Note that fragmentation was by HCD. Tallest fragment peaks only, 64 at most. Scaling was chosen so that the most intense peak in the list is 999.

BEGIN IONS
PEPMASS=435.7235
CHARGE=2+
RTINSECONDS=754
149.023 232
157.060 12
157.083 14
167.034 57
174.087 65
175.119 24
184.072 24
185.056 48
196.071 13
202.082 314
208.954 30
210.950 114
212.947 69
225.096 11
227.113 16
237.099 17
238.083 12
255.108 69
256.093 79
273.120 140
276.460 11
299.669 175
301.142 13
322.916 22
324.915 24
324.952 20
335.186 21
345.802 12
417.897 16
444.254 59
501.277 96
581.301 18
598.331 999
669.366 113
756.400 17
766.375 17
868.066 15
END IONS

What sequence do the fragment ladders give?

The 2+ precursor at m/z 435.7235 corresponds to a neutral mass of 869.432 Da.

y ions in order from the C-terminus, measured from water plus a proton (19.018):
y1 175.119: +156.101 = R
y? 444.254: +269.135 = an unread stretch
y? 501.277: +57.023 = G
y? 598.331: +97.054 = P
y? 669.366: +71.035 = A
y? 756.400: +87.034 = S
Step from the final y ion to the whole peptide (MH+): 114.04 = N

b-ion ladder, read starting at the N-terminus, from a single proton (1.007):
b2 202.082: +201.075 = a gap (could be N + S, in either order)
b3 273.120: +71.038 = A

Putting the steps together: NSAPG[269.135]R. This is not a full sequence.

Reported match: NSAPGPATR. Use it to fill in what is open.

The gap of 269.135 is PAT, calculated 269.138.
Peptide mass: 869.436 Da (calculated).

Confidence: firm, 99%
Fragment assignments: {"y6": 598.331, "b2": 202.082, "y6^2": 299.669, "b3": 273.120, "y7": 669.366, "y5": 501.277, "b3-17": 256.093, "b3-18": 255.108, "a2": 174.087, "y4": 444.254, "b2-17": 185.056, "b2-18": 184.072, "y1": 175.119, "y7^2": 335.186, "y6-17": 581.301, "y8": 756.400}